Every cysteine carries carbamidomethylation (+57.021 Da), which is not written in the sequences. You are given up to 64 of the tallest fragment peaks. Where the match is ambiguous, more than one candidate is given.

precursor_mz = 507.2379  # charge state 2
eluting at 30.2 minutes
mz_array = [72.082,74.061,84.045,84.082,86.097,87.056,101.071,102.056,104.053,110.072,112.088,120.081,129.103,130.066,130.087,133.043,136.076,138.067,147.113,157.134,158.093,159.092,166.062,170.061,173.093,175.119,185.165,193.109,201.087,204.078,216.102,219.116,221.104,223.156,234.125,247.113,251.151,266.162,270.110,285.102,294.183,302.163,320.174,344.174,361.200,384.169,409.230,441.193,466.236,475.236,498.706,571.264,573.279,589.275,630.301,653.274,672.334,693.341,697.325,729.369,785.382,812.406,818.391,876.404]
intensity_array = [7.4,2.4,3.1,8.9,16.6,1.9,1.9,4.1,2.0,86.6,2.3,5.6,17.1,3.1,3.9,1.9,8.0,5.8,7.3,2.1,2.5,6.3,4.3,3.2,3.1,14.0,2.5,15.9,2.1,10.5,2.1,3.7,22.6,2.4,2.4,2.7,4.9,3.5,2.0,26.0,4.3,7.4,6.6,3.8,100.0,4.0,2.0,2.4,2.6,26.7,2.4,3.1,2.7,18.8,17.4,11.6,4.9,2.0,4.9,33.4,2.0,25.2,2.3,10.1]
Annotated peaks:
* 175.119 = y1
* 361.200 = y2
* 573.279 = y4
* 630.301 = y5
* 729.369 = y6
* 876.404 = y7
* 285.102 = b2
* 384.169 = b3
* 441.193 = b4
* 653.274 = b6
* 158.093 = y1-NH3
* 344.174 = y2-NH3
* 812.406 = y7-CH4SO
* 221.104 = b2-CH4SO
* 320.174 = b3-CH4SO
* 589.275 = b6-CH4SO
* 475.236 = parent-CH4SO²⁺
* 219.116 = M(ox)V-CO internal
* 247.113 = M(ox)V internal
* 270.110 = GPD internal
* 72.082 = immonium V
* 104.053 = immonium M
* 110.072 = immonium H
* 112.088 = immonium R-NH3
* 159.092 = immonium W
Peptide call: HM(ox)VGPDWR, very high, 99%
Modified residues: oxidation on M2
Formula: C44H64N14O12S
Precursor error: +6.3 ppm
Bond coverage: 6 of 7
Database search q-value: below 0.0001
Protein: 5'-nucleotidase domain-containing protein 2 (NT5DC2, Q9H857)
Order not shown by the fragments: P5-D6

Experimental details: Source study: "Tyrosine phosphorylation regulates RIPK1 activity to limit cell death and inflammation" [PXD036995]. Taxon: Homo sapiens. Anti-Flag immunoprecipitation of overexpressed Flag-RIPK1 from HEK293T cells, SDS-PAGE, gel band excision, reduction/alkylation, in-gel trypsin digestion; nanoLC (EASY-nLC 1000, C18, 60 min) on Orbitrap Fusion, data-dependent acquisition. Cleaved with trypsin. Tandem mass spectra were obtained on Orbitrap Fusion by means of HCD fragmentation.